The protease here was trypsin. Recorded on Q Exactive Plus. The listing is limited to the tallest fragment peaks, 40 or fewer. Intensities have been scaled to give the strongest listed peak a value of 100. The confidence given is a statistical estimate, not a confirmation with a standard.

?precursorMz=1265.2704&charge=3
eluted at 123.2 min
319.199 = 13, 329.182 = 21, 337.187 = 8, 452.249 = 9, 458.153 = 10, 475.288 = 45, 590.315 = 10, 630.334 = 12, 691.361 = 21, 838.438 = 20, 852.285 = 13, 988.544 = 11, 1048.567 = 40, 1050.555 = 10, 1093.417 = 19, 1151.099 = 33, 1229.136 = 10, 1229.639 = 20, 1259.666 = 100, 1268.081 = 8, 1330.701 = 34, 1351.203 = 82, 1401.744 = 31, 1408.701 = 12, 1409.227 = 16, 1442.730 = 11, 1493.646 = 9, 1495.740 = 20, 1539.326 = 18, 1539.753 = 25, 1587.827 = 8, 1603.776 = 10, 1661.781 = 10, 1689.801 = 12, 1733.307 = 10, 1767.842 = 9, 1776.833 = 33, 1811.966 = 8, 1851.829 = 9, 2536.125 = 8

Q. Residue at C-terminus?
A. K (lysine).

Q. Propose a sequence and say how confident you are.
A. IQSSGDESSSDPFGVTTRPEESVAAPNPLFTDGVATK (prob. 99%)

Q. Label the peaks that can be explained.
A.
m/z 319.199: y3
m/z 329.182: b3
m/z 475.288: y5
m/z 590.315: y6
m/z 630.334: y12++
m/z 691.361: y7
m/z 838.438: y8
m/z 1048.567: y10
m/z 1093.417: b11
m/z 1151.099: y22++
m/z 1229.136: y24++
m/z 1229.639: y24++ M+1
m/z 1259.666: y12
m/z 1268.081: b25++
m/z 1330.701: y13
m/z 1351.203: y26++
m/z 1401.744: y14
m/z 1408.701: y27++
m/z 1493.646: b15
m/z 1495.740: y29++
m/z 1587.827: y16
m/z 1603.776: y31++
m/z 1689.801: y33++
m/z 1733.307: y34++
m/z 1767.842: y35-H2O++
m/z 1776.833: y35++
m/z 1851.829: b18

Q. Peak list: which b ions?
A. b3, b11, b15, b18 and b25.

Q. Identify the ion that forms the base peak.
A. m/z: 1259.666 | Ion: y12 | Description: the last 12 residues (PNPLFTDGVATK), charge 1+

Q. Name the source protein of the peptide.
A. Probable carboxylesterase 11 (CXE11, Q9LK21), residues 25 to 61; number of other genes with the same peptide: 2.

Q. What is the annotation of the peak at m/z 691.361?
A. That's y7 at m/z 691.361, in other words the last 7 residues (TDGVATK), charge 1+.